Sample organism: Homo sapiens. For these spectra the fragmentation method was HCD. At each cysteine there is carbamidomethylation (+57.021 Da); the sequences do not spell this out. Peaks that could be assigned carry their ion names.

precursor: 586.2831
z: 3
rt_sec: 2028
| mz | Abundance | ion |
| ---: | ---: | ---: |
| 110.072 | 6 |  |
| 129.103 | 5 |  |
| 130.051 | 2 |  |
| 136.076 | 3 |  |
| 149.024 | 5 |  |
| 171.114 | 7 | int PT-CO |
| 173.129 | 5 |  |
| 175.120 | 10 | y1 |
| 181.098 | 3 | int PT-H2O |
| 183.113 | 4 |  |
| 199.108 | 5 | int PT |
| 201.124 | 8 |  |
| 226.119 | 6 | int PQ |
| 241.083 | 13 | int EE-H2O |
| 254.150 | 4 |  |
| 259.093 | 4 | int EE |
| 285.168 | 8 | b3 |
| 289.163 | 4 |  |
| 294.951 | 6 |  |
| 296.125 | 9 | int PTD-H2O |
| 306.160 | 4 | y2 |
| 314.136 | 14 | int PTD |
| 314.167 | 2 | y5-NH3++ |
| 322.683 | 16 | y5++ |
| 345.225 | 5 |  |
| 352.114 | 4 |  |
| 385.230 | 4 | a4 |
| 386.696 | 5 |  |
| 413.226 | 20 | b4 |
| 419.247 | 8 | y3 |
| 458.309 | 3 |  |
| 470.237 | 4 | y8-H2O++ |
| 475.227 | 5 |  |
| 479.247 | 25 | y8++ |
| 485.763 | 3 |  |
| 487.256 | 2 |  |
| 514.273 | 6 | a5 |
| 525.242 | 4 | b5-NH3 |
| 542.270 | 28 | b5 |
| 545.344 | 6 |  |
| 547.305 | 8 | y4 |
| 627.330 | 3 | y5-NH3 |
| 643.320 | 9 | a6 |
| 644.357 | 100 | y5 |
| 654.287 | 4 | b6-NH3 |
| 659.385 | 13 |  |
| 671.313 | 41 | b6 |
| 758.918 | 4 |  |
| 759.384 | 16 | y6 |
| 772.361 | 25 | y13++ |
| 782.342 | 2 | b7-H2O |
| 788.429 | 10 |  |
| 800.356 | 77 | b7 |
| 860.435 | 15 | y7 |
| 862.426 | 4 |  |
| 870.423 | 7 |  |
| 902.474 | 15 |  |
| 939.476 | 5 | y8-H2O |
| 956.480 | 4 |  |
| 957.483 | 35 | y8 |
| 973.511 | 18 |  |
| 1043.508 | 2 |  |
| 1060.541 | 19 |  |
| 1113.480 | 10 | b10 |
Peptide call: RGAQEEEPTDPQLMR
Certainty: almost certain, 99%
PTMs: none
Formula: C71H117N23O27S
Mass error: +3.7 ppm
Share of listed intensity explained: 75%
Bonds covered: 13 of 14
Protein: Pre-B-cell leukemia transcription factor 1 (PBX1, P40424)
Position in protein: 93-107
Organism: Homo sapiens
Observed mass: 1755.827 Da